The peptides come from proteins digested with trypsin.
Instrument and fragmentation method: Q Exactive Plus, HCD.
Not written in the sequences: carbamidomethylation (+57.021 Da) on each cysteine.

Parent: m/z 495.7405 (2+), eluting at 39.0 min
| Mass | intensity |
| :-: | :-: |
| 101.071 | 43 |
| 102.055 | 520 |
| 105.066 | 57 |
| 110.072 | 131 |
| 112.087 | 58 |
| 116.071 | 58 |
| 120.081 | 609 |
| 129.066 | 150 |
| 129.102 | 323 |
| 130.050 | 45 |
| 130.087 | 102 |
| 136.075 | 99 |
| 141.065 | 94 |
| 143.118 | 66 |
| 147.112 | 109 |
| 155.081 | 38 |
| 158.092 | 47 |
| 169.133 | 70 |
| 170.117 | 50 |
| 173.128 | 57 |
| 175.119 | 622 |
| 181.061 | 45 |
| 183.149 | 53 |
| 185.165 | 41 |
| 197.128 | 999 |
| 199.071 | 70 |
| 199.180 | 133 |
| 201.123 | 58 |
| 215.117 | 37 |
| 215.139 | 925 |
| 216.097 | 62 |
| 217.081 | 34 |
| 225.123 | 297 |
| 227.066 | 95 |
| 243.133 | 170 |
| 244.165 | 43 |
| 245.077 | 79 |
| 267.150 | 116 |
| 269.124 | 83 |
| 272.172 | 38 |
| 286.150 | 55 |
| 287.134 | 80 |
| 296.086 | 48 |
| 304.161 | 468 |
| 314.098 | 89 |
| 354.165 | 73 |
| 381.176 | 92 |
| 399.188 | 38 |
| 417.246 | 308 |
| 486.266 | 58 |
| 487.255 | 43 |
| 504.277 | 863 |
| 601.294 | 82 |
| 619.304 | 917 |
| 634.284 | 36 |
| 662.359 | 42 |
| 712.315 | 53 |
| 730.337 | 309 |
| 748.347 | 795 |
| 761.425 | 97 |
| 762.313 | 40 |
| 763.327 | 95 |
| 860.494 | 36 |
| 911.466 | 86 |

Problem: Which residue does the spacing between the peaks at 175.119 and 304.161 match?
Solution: The gap amounts to 129.042; the matching residue is glutamate (E) at residue mass 129.043.

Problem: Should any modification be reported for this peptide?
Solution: No, there is none to report.

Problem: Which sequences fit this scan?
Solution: ELEDSLER (prob. 0.99)

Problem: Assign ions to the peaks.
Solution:
a1	102.055
imm. R-NH3	112.087
y1-NH3	158.092
int(SL-CO)	173.128
y1	175.119
int(SL)	201.123
a2	215.139
int(ED-CO)	217.081
b2-H2O	225.123
int(ED-H2O)	227.066
b2	243.133
int(ED)	245.077
y2-H2O	286.150
y2-NH3	287.134
y2	304.161
b3-H2O	354.165
y3	417.246
y4-H2O	486.266
y4-NH3	487.255
y4	504.277
y5-H2O	601.294
y5	619.304
y6-H2O	730.337
y6	748.347